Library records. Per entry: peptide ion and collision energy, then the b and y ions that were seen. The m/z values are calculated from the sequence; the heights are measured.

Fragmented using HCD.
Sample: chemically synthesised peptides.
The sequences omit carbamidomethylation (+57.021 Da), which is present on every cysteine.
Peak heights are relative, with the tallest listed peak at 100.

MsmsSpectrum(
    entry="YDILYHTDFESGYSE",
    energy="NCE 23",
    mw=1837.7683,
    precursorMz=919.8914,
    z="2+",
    msms=[(235.092,100,"y2"),(1604.690,28,"b13"),(1297.573,26,"b10"),(1441.627,24,"b12"),(542.209,20,"y5"),(846.365,20,"b14^2"),(721.317,16,"b12^2"),(802.849,15,"b13^2"),(398.156,14,"y3"),(1384.606,12,"b11"),(392.182,11,"b3"),(148.060,11,"y1"),(1168.531,10,"b9"),(279.098,8,"b2"),(455.177,7,"y4"),(671.252,6,"y6"),(1021.463,6,"b8"),(805.388,5,"b6"),(1334.517,5,"y11"),(505.266,5,"b4"),(906.436,5,"b7"),(1447.601,4,"y12"),(1171.454,3,"y10"),(692.806,3,"b11^2"),(780.846,3,"y13^2"),(818.320,3,"y7"),(668.329,2,"b5"),(649.290,2,"b10^2"),(1691.722,1,"b14"),(1034.395,1,"y9"),(1560.685,1,"y13"),(933.347,1,"y8"),(584.769,1,"b9^2")]
)

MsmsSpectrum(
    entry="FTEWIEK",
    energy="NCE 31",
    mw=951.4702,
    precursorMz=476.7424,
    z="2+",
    msms=[(805.409,100,"y6"),(704.361,87,"y5"),(575.319,54,"y4"),(276.155,49,"y2"),(389.239,42,"y3"),(249.123,28,"b2"),(147.113,23,"y1"),(378.166,4,"b3"),(564.245,3,"b4"),(403.208,2,"y6^2"),(677.329,1,"b5")]
)

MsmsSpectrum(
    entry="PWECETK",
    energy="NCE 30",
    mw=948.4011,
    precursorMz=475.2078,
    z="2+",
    msms=[(147.113,100,"y1"),(852.356,99,"y6"),(666.276,59,"y5"),(284.139,35,"b2"),(248.160,31,"y2"),(537.234,20,"y4"),(413.182,10,"b3"),(377.203,10,"y3"),(702.255,8,"b5")]
)

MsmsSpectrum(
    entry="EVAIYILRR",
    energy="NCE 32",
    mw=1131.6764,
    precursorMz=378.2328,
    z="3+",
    msms=[(452.790,100,"y7^2"),(360.729,96,"y5^2"),(417.271,43,"y6^2"),(175.119,31,"y1"),(279.198,10,"y4^2"),(444.304,9,"y3"),(720.452,8,"y5"),(557.388,7,"y4"),(502.324,4,"y8^2"),(331.220,3,"y2"),(222.656,2,"y3^2"),(229.118,2,"b2"),(833.536,1,"y6"),(166.114,1,"y2^2"),(300.155,1,"b3")]
)